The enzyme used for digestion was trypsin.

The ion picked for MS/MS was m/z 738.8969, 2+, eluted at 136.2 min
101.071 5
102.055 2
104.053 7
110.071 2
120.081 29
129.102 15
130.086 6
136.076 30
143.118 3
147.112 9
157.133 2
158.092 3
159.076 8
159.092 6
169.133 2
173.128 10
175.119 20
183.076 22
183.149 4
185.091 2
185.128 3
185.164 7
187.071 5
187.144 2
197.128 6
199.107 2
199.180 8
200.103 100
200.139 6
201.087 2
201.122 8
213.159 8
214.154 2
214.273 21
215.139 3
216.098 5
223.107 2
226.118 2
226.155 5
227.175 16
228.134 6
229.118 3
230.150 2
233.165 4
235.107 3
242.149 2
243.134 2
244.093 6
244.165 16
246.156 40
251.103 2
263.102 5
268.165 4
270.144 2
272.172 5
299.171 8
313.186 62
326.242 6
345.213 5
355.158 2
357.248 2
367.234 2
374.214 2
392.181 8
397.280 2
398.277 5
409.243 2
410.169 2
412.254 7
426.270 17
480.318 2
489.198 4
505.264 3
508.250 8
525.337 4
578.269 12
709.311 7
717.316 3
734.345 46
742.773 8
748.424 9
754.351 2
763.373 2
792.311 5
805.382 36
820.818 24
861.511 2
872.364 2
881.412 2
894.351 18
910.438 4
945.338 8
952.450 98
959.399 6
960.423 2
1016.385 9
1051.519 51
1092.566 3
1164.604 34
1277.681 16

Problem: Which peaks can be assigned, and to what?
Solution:
m/z 175.119: y1
m/z 246.156: y2
m/z 508.250: y4
m/z 734.345: y6
m/z 805.382: y7
m/z 952.450: y8
m/z 1051.519: y9
m/z 1164.604: y10
m/z 1277.681: y11
m/z 200.103: b2
m/z 313.186: b3
m/z 426.270: b4
m/z 525.337: b5
m/z 158.092: y1-NH3
m/z 717.316: y6-NH3
m/z 183.076: b2-NH3
m/z 409.243: b4-NH3
m/z 398.277: a4
m/z 159.076: internal DA-CO
m/z 185.164: internal LV-CO
m/z 187.071: internal DA
m/z 199.180: internal IL-CO
m/z 213.159: internal LV
m/z 214.154: internal QI-CO
m/z 227.175: internal IL
m/z 235.107: internal FD-CO
m/z 242.149: internal QI
m/z 263.102: internal FD
m/z 326.242: internal ILV
m/z 489.198: internal PEFD
m/z 101.071: imm. Q
m/z 102.055: imm. E
m/z 120.081: imm. F

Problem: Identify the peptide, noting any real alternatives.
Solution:
* AQILVFAPEFDAR (99%)

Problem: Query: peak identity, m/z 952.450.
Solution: m/z 952.450 is due to y8, that is, the last 8 residues (FAPEFDAR), charge 1+.